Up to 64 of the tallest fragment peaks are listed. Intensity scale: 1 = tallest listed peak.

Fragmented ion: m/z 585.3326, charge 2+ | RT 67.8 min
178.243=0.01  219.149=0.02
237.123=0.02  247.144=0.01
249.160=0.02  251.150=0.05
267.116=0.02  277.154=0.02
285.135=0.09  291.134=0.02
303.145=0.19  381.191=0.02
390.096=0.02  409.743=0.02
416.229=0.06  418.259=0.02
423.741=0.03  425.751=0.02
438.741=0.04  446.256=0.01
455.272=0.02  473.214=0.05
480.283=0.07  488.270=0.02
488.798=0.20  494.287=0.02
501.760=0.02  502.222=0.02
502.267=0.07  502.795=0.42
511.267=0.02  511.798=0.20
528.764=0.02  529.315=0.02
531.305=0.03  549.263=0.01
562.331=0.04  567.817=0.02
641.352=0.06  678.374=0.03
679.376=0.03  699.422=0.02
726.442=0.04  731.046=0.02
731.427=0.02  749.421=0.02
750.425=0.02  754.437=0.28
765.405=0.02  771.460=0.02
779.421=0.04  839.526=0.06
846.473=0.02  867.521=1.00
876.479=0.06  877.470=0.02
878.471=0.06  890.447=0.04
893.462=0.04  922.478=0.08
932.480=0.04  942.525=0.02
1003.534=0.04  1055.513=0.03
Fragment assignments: y2 = 303.145, y3 = 416.229, y4 = 529.315, y7 = 942.525, b4 = 455.272, b5 = 641.352, b6 = 754.437, b7 = 867.521, b8^2 = 502.795, y2-H2O = 285.135, b7-NH3^2 = 425.751, a6 = 726.442, a7 = 839.526, int LH = 251.150
Call: ARLNWILHF - 0.99
Modified residues: none
Chemical formula: C57H84N16O11
Precursor mass error: +0.1 ppm
Matched intensity: 57%
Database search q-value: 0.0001
Protein: 2-hydroxyacyl-CoA lyase 1 (HACL1, Q9UJ83)
Protein's organism: Homo sapiens
Precursor neutral mass: 1168.651 Da

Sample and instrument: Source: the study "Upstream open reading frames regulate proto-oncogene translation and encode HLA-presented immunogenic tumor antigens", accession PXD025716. The sample comes from Homo sapiens. Experimental condition: material: CD34-enriched hematopoietic progenitor cells from mobilized blood; clinical group: benign (no hematological malignancy); extract: HLA class I peptides (W6/32 immunoaffinity); method: nano-LC-MS/MS, Orbitrap Fusion Lumos, CID, positive. Prep note: protease digestion skipped. Precursor fragmentation: CID.